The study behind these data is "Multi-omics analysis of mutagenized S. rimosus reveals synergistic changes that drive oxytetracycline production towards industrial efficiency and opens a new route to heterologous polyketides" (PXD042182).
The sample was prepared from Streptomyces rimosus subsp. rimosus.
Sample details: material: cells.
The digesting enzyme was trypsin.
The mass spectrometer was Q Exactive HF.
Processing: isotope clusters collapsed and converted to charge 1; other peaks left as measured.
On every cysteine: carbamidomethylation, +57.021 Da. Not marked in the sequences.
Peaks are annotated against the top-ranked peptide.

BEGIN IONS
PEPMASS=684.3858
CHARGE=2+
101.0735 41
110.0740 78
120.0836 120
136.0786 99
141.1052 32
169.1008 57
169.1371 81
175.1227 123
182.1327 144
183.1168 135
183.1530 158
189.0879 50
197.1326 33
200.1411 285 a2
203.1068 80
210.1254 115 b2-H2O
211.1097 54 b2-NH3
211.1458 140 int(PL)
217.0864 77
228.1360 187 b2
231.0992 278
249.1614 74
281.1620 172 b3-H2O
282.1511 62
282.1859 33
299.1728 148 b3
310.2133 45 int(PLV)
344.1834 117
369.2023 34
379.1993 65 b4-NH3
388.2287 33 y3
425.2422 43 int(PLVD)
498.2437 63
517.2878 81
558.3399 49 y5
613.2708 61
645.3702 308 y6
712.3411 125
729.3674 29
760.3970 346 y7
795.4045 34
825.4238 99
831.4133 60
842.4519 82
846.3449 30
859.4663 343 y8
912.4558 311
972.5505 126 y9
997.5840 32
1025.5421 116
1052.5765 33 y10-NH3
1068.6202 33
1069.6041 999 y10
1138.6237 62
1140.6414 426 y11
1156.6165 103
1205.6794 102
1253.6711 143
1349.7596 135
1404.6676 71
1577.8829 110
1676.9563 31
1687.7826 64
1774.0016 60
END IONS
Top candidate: QVAPLVDSGLVNR - 99%
Mods: none
Formula: C59H102N18O19
Matched intensity: 50%
Bonds covered: 8 of 12
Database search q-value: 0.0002
Source protein: HTH-type transcriptional regulator YusO (yusO2, A0ABY3Z072)
Protein positions: 81-93
Precursor neutral mass: 1366.757 Da
Residues whose order the peaks leave open: Q1-V2, G9-L10, V11-R13